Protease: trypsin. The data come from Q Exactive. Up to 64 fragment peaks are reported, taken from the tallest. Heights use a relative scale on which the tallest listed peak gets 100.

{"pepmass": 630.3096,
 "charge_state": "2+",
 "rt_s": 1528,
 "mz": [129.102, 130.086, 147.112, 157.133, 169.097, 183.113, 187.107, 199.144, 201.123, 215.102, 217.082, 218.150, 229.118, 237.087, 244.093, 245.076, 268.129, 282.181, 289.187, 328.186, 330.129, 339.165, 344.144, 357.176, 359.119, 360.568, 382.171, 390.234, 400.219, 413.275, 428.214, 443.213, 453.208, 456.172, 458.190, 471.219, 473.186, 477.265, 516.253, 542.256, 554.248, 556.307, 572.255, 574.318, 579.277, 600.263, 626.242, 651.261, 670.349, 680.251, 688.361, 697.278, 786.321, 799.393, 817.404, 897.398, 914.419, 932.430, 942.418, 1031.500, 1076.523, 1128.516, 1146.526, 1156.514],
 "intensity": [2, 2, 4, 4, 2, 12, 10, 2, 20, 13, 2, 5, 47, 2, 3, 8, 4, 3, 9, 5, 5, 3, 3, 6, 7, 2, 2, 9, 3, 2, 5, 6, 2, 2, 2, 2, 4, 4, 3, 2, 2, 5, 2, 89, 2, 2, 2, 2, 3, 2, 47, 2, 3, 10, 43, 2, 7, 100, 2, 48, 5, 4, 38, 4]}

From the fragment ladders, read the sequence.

Taking the precursor at m/z 630.3096 with its charge of 2+, we get a neutral mass of 1258.605 Da.

The y series goes from the C-terminus, and its starting value is water plus a proton (19.018):
y1 147.112: +128.094 = K
y2 218.150: +71.038 = A
y3 289.187: +71.037 = A
y4 390.234: +101.047 = T
y5 477.265: +87.031 = S
y6 574.318: +97.053 = P
y7 688.361: +114.043 = N
y8 817.404: +129.043 = E
y9 932.430: +115.026 = D
y10 1031.500: +99.070 = V
y11 1146.526: +115.026 = D
Gap between the last y ion and the whole peptide (MH+): 113.09 = L/I

b-ion series, N-terminus onward, starting at 1.007 (a proton):
b2 229.118: +228.111 = a gap that could be D + L/I, or E + V, or M + P
b3 328.186: +99.068 = V
b4 443.213: +115.027 = D
b5 572.255: +129.042 = E

LDVDENPSTAAK, calculated mass 1258.604 Da, is the peptide that was matched. Caveat: nothing in these steps tells L from I.

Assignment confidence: 0.99
Fragment ions:
y1-H2O	129.102
y1-NH3	130.086
y1	147.112
internal-DV-CO	187.107
a2	201.123
internal-DV	215.102
internal-DE-CO	217.082
y2	218.150
b2	229.118
internal-EN	244.093
internal-DE	245.076
y3	289.187
b3	328.186
internal-DVD	330.129
internal-VDE	344.144
internal-PSTA	357.176
internal-DEN	359.119
y4	390.234
internal-PSTAA	428.214
b4	443.213
internal-DENP	456.172
internal-VDEN	458.190
y5	477.265
y10^2	516.253
b5-H2O	554.248
y6-H2O	556.307
b5	572.255
y6	574.318
y7-H2O	670.349
y7	688.361
y8-H2O	799.393
y8	817.404
y9-H2O	914.419
y9	932.430
y10	1031.500
y11-H2O	1128.516
y11	1146.526